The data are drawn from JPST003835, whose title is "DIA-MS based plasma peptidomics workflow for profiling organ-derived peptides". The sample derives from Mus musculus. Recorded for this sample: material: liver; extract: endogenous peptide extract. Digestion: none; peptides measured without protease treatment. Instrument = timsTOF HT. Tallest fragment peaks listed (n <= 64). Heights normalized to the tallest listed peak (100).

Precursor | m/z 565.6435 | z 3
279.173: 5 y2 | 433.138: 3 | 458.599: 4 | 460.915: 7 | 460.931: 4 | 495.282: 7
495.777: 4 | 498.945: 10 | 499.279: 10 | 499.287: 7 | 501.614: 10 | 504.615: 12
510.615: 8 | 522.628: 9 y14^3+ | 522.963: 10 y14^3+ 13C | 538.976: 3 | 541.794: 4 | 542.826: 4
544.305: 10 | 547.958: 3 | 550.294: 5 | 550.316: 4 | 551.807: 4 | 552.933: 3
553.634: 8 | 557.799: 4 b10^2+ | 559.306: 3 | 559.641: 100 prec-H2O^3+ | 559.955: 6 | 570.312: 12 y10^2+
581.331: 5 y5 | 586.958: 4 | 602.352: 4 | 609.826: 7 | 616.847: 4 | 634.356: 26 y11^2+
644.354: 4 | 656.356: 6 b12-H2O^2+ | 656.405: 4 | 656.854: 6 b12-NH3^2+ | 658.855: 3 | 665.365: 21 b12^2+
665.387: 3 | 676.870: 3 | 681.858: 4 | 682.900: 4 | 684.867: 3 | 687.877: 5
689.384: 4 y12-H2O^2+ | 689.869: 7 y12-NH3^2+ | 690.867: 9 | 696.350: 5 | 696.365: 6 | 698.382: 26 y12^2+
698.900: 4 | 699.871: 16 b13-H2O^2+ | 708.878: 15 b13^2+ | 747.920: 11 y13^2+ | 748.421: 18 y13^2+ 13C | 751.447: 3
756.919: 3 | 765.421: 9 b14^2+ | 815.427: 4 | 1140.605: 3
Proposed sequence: EAVQKSRTVDSKSLF, probability 99%
Mods: none
Error: +5.2 ppm
Share of listed intensity explained: 57%
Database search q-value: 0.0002
Source protein: Carbamoyl-phosphate synthase [ammonia], mitochondrial (Cps1, Q8C196)
Residues: 1475-1489
Taxon: Mus musculus
Neutral mass: 1693.909 Da
Stretches of unproven order: S6-D10, S11-K12